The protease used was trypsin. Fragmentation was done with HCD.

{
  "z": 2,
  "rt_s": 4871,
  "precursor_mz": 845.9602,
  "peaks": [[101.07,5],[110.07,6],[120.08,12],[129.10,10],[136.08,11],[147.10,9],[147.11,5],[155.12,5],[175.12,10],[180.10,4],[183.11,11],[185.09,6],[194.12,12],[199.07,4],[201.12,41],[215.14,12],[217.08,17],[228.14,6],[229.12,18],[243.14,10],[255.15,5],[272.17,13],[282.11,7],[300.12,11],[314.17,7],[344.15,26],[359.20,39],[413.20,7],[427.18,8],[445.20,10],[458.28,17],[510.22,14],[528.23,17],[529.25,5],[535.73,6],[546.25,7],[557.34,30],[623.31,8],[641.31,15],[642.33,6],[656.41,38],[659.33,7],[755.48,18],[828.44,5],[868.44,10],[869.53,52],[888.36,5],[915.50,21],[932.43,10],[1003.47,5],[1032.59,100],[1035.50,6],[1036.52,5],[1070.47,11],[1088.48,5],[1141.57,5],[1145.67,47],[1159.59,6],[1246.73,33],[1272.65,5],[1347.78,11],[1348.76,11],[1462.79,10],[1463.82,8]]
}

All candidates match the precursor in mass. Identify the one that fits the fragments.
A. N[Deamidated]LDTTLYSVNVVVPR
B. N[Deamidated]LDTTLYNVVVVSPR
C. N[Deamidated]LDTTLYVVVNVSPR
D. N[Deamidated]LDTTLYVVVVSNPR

The peptide is N[Deamidated]LDTTLYNVVVVSPR (B). Matches (b and y ions) = 13 for A, 19 for B, 15 for C and 13 for D.

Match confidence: 99%
Labelled peaks:
175.12,y1
272.17,y2
359.20,y3
458.28,y4
557.34,y5
656.41,y6
755.48,y7
869.53,y8
1032.59,y9
1145.67,y10
1246.73,y11
1347.78,y12
1462.79,y13
229.12,b2
344.15,b3
445.20,b4
546.25,b5
659.33,b6
1035.50,b9
255.15,y2-17
427.18,b4-18
528.23,b5-18
641.31,b6-18
201.12,a2
185.09,internal SP
199.07,internal DT-18
215.14,internal TL
217.08,internal DT
136.08,Y immonium